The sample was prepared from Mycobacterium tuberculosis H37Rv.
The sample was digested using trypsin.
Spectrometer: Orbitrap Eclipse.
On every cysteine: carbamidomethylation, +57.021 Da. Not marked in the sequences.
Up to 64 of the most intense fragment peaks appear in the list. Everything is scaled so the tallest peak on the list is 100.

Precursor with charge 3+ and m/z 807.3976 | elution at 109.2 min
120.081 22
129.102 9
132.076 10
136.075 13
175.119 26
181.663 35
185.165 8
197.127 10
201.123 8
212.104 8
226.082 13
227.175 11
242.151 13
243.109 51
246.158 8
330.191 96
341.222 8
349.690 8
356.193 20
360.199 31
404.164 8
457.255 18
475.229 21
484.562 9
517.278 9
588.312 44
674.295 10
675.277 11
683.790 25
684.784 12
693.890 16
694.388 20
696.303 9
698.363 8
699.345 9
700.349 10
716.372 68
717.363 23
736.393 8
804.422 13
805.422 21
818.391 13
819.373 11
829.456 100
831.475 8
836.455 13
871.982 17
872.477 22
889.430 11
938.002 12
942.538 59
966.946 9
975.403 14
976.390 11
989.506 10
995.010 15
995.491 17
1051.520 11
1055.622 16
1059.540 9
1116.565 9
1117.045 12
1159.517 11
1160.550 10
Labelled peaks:
- y1, 175.119
- y8, 804.422
- y13^2, 693.890
- y16^2, 836.455
- y17^2, 871.982
- y19^2, 995.010
- y13^2 M+1, 694.388
- y17^2 M+1, 872.477
Candidate sequences:
* TSDQDMAGLDLRDVVGIVSGSER (confidence 90%)
Modifications: none | Monoisotopic mass: 2419.1649 Da | Mass error: +2.5 ppm | Share of listed intensity explained: 12% | Observed mass: 2419.171 Da | Residues whose order the peaks leave open: T1-Q4, D5-M6, G8-D10, L11-V15, G16-E22